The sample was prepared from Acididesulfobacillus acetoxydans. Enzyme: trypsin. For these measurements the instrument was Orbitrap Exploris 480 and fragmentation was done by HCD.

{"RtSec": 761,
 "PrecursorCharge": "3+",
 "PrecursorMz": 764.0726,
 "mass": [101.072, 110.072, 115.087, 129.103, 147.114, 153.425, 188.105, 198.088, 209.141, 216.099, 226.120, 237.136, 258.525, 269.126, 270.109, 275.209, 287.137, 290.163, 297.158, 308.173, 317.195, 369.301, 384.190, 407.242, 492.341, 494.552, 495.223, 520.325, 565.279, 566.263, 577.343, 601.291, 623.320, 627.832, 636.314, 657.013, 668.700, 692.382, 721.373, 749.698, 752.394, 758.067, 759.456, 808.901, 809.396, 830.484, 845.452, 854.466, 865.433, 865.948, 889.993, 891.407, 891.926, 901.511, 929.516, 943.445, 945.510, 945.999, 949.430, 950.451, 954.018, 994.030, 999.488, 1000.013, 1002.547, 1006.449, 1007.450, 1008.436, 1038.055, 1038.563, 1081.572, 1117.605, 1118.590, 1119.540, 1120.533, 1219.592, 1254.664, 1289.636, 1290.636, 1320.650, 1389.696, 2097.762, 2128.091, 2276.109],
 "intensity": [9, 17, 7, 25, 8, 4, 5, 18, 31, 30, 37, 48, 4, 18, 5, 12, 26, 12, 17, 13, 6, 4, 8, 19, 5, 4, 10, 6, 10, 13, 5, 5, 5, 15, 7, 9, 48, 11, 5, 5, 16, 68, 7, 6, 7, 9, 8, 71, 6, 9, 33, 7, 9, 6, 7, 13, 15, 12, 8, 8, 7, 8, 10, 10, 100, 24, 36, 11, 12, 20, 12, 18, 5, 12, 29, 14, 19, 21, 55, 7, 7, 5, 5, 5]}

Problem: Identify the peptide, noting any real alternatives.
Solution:
1) QSAPQAPVEKHDTAAWANIKK	99%

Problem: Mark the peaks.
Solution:
ion	m/z
y1	147.114
y2	275.209
y6	759.456
y7	830.484
y10	1117.605
y11	1254.664
y11^2+	627.832
y15^2+	854.466
y16^2+	889.993
y17^2+	954.018
y18^2+	1002.547
y18^3+	668.700
y19^2+	1038.055
y20^2+	1081.572
b2	216.099
b3	287.137
b4	384.190
b13	1389.696
y1-18	129.103
y7-17^2+	407.242
y15-18^2+	845.452
y17-17^2+	945.510
y18-17^2+	994.030
b2-18	198.088
b3-18	269.126
b3-17	270.109
b5-17	495.223
b6-18	565.279
b6-17	566.263
b12-17^2+	636.314
b18-17^2+	943.445
b19-18^2+	999.488
a1	101.072
a2	188.105
precursor-18^3+	758.067
internal PQ	226.120
internal APQ	297.158
Imm-H	110.072
y19^2+ isotope	1038.563
Looks chimeric with: HVAVIGGGNSAMDAAR (2+, m/z 763.38): b2 237.136, b3 308.173, y3 317.195, b5 520.325, y11 1006.449, y14 1289.636